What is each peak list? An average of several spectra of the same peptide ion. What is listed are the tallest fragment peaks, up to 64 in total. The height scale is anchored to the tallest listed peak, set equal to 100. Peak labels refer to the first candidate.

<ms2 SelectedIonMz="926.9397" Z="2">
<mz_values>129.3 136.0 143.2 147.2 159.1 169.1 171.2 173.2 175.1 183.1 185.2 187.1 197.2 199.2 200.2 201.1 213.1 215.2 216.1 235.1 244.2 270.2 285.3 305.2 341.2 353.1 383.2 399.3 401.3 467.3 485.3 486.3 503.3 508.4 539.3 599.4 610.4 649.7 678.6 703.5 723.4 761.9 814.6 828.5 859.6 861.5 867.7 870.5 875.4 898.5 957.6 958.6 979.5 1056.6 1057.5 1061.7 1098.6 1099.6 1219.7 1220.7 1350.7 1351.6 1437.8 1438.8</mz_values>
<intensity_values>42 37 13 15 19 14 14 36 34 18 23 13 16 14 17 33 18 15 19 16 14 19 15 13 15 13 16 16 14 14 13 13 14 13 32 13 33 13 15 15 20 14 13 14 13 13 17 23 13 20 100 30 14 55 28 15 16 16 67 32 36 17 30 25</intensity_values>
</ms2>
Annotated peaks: y8 at 957.6, y10 at 1219.7, y9 at 1056.6, imm Y at 136.0, y11 at 1350.7, a2 at 173.2, y1 at 175.1, b2 at 201.1, y5 at 610.4, y10 isotope at 1220.7, y4 at 539.3, y12 at 1437.8, y8 isotope at 958.6, y9 isotope at 1057.5, y12 isotope at 1438.8, y7 at 870.5, y6 at 723.4, b3-H2O at 270.2, y11 isotope at 1351.6, b4-NH3 at 399.3, b5 at 503.3, y2-NH3 at 305.2, b5-H2O at 485.3
Best hit: SLSQSMYVSFLAGC[Carbamidomethyl]FR (prob. 99%)
Backbone bonds with an ion: 11 of 15

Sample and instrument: Organism(s): Zea mays. Which fragmentation method? HCD. Fragment tolerance: 0.5 m/z.